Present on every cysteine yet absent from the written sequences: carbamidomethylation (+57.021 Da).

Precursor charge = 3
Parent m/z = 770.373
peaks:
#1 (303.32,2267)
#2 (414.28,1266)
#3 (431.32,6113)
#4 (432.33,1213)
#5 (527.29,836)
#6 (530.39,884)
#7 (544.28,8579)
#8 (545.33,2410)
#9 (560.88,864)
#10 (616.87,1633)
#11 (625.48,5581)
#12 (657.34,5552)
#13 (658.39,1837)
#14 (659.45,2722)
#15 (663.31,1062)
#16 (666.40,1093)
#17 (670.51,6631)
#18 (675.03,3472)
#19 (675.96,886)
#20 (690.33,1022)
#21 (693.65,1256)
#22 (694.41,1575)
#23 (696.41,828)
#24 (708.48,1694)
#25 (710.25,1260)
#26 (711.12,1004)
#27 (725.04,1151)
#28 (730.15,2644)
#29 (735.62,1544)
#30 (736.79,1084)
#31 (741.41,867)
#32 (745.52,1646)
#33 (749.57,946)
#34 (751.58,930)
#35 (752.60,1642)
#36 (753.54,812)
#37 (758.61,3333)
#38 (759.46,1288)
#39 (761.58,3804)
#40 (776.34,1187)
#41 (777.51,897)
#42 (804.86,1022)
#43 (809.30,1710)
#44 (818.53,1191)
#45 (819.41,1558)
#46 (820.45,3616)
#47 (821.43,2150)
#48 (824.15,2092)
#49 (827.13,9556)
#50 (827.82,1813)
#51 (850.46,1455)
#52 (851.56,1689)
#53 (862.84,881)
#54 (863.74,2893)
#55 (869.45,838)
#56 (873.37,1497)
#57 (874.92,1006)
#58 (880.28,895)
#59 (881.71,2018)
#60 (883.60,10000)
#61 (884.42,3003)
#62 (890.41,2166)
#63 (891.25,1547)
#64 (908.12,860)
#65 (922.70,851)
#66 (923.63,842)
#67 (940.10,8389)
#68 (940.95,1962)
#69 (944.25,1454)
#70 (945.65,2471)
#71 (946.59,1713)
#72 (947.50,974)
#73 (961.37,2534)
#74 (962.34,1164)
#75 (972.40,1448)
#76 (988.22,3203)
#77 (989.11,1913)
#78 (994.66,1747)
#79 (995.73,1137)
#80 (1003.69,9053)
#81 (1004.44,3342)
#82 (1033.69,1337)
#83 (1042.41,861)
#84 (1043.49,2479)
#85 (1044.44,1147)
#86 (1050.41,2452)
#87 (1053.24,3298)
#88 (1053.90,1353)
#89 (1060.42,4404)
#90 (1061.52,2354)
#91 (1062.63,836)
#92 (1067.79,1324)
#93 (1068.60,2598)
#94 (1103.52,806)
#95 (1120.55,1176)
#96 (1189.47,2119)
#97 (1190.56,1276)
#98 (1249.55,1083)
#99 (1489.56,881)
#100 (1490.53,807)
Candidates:
  GFVDEDLNAVEGDQYLLQQR (prob. 0.99)
Molecular formula: C100H153N27O36; Bond coverage: 13 of 19; Protein match: N-terminal EF-hand calcium-binding protein 1 (A0A8W8KGE5); Protein positions: 211-230; Species: Magallana gigas; Precursor neutral mass: 2308.097 Da; Order taken from the database: G1-F2, D4-D6, G12-Q14, Q19-R20
Assignments:
m/z 431.32: y3
m/z 544.28: y4
m/z 657.34: y5
m/z 820.45: y6
m/z 1120.55: y9
m/z 560.88: y9++
m/z 1249.55: y10
m/z 625.48: y10++
m/z 675.03: y11++
m/z 710.25: y12++
m/z 824.15: y14++
m/z 1003.69: y17++
m/z 1053.24: y18++
m/z 663.31: b6
m/z 776.34: b7
m/z 890.41: b8
m/z 961.37: b9
m/z 1060.42: b10
m/z 1189.47: b11
m/z 1489.56: b14
m/z 745.52: b14++
m/z 827.13: b15++
m/z 883.60: b16++
m/z 940.10: b17++
m/z 1004.44: b18++
m/z 527.29: y4-NH3
m/z 1103.52: y9-NH3
m/z 1042.41: b10-H2O
m/z 432.33: y3 isotope
m/z 545.33: y4 isotope
m/z 658.39: y5 isotope
m/z 821.43: y6 isotope
m/z 891.25: b8 isotope
m/z 962.34: b9 isotope
m/z 1061.52: b10 isotope
m/z 1190.56: b11 isotope
m/z 1490.53: b14 isotope

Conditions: The sample was prepared from Magallana gigas. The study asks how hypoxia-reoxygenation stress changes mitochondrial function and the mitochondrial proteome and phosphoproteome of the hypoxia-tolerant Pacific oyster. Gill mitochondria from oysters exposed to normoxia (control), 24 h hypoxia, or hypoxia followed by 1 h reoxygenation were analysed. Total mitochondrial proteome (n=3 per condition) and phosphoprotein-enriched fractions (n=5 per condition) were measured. Sample details: material: gill mitochondria; extract: phosphoprotein-enriched mitochondrial proteins. Peptides were generated by digestion with trypsin. Fragments were measured at unit resolution, so match them within 0.5 m/z.